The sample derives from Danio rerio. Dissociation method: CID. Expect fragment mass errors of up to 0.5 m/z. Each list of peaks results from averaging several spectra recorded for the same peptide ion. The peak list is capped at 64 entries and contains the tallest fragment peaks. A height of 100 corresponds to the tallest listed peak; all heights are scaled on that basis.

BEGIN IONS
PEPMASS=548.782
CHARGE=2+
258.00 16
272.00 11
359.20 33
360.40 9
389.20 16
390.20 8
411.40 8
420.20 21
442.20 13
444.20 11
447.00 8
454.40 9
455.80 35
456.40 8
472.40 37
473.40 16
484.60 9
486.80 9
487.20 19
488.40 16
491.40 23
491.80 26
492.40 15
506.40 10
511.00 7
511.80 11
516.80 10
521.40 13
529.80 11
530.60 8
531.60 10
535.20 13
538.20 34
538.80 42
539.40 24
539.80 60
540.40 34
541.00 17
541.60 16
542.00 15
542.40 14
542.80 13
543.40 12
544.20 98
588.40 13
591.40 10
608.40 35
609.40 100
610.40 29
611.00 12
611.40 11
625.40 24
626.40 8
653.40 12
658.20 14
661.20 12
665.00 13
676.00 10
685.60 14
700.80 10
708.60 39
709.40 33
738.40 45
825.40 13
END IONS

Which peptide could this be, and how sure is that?
1) DAAMVHLSPR | 99%

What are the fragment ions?
y3 at 359.20 | y4 at 472.40 | y5 at 609.40 | y6 at 708.60 | y8++ at 455.80 | b3 at 258.00 | b4 at 389.20 | b6 at 625.40 | b7 at 738.40 | b8 at 825.40 | y8-H2O++ at 447.00 | p-H2O++ at 539.80 | y3 isotope at 360.40 | y4 isotope at 473.40 | y5 isotope at 610.40 | b6 isotope at 626.40

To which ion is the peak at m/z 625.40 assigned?
The ion observed at m/z 625.40 is b6. It represents the first 6 residues (DAAMVH), charge 1+.

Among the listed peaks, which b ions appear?
b3, b4, b6, b7 and b8.